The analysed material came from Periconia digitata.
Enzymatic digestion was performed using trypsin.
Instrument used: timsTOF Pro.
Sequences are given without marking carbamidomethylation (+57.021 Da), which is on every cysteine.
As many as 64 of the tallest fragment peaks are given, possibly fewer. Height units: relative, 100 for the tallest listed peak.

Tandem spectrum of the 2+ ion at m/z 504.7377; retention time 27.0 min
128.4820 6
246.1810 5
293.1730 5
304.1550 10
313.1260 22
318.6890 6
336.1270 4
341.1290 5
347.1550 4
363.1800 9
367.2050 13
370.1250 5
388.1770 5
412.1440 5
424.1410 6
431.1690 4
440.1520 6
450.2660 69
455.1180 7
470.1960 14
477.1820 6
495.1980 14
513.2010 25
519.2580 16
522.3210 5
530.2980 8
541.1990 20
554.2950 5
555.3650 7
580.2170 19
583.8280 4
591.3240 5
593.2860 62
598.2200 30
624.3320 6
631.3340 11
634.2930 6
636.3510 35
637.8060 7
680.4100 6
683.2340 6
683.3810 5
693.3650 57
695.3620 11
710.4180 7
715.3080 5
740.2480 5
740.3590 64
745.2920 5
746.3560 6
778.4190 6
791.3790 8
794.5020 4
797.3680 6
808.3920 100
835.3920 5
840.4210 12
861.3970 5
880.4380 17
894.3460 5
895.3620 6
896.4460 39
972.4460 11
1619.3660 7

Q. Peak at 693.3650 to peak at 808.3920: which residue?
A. Difference 115.0270, in line with aspartate (D) (residue mass 115.0269).

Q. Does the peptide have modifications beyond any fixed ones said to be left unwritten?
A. The answer is no.

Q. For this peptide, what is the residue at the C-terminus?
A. That is lysine (K).

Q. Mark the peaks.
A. 246.1810 [y2]; 450.2660 [y4]; 636.3510 [y5]; 693.3650 [y6]; 808.3920 [y7]; 791.3790 [y7-NH3]; 541.1990 [b5-H2O]; 598.2200 [b6-H2O]; 745.2920 [b7-H2O]

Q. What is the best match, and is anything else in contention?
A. EADGWGFVK (0.99)

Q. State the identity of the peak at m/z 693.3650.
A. The ion y6 gives the peak at m/z 693.3650; it corresponds to the last 6 residues (GWGFVK), charge 1+.

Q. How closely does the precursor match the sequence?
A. Calc. m/z 504.7429, error -10.3 ppm.

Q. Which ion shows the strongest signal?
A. Ion y7 is the peak at m/z 808.3920: the last 7 residues (DGWGFVK), charge 1+.

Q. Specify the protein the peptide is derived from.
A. Ubiquitin-like modifier-activating enzyme ATG7 (PDIGIT_LOCUS8505, A0A9W4UGR8), residues 670 to 678.